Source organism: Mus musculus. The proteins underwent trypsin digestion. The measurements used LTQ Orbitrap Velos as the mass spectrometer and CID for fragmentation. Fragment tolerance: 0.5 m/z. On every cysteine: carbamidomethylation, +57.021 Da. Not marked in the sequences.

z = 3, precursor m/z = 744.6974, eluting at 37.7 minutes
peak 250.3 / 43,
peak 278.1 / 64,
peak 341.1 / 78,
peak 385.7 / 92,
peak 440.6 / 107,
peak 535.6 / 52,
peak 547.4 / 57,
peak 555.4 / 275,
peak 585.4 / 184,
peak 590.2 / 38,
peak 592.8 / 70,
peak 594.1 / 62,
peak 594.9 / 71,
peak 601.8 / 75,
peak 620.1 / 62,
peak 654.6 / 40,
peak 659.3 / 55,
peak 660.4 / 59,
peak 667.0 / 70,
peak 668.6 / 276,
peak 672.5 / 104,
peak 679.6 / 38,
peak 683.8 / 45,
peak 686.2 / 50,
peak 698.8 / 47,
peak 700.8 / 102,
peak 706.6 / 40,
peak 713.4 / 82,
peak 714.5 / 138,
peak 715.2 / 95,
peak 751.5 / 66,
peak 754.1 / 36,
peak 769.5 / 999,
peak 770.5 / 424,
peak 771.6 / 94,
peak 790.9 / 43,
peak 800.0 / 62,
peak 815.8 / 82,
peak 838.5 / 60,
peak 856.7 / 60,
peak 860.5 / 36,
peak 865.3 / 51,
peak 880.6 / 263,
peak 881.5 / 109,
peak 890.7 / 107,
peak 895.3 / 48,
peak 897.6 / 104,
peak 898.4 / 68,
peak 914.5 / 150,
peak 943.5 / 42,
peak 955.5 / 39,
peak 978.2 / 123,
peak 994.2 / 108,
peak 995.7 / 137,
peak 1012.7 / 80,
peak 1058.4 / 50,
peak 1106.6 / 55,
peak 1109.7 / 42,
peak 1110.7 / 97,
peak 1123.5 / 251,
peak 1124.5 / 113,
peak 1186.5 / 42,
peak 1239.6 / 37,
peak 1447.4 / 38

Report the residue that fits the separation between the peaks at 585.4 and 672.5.
The gap is 87.1, which matches serine (S), residue mass 87.0.

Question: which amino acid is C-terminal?
R, that is, arginine.

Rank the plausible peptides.
NYKDKDTEEPDQPSPSLLR
Posterior probability: 99%
Next best: none found

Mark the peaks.
769.5 (y7), 770.5 (y7 13C), 668.6 (b11++), 555.4 (y10++), 880.6 (y8-NH3), 1123.5 (b9), 585.4 (y5), 978.2 (y17++), 1124.5 (b9 13C), 881.5 (y8-NH3 13C), 672.5 (y6), 897.6 (y8), 385.7 (y7++), 815.8 (b14-H2O++ or b14-NH3++), 1012.7 (y9), 601.8 (b10-H2O++), 898.4 (y8 13C), 751.5 (y7-H2O), 278.1 (b2), 620.1 (y11++), 856.7 (y15++), 659.3 (b11-H2O++), 1109.7 (y10)

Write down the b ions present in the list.
b2, b9 and b11.

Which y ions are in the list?
y5, y6, y7, y8, y9, y10, y11, y15 and y17.

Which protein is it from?
2 cell stage variable group member 1B (Tcstv1b, J3KMS6), residues 111 to 129.